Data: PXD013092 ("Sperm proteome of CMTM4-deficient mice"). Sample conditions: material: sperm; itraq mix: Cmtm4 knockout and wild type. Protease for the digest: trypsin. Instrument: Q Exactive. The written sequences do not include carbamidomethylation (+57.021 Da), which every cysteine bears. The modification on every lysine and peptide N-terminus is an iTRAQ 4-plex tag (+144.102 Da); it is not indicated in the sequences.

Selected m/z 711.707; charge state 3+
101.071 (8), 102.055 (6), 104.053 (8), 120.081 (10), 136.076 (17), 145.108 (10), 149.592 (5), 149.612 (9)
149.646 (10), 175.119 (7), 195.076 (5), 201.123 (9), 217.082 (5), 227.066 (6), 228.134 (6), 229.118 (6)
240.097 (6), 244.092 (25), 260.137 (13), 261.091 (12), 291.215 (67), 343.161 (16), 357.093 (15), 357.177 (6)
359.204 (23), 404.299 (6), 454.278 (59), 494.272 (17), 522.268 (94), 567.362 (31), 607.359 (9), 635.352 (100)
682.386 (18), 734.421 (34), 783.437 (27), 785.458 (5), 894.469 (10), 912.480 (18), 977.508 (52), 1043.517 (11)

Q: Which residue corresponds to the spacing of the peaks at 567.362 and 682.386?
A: They sit 115.024 apart, and that matches aspartate (D) (residue mass 115.027).

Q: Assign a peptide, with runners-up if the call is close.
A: DVYIVQDLMETDLYK (confidence 99%)

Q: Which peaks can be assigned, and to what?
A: 291.22 y1; 454.28 y2; 567.36 y3; 682.39 y4; 783.44 y5; 912.48 y6; 1043.52 y7; 260.14 b1; 359.20 b2; 522.27 b3; 635.35 b4; 734.42 b5; 977.51 b7; 894.47 y6-H2O; 494.27 a3; 607.36 a4; 201.12 int(DL-CO); 217.08 int(TD); 228.13 int(VQ); 229.12 int(DL); 244.09 int(QD); 261.09 int(ME); 343.16 int(VQD); 357.18 int(QDL); 101.07 imm(Q); 102.06 imm(E); 104.05 imm(M); 136.08 imm(Y); 145.11 whole tag

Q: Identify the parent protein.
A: Mitogen-activated protein kinase 1 (Mapk1, P63085), residues 98 to 112 (other genes whose proteins hold it: 2).

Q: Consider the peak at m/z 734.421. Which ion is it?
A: That peak, m/z 734.421, is b5: the first 5 residues (DVYIV), charge 1+.

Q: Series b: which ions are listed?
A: b1, b2, b3, b4, b5 and b7.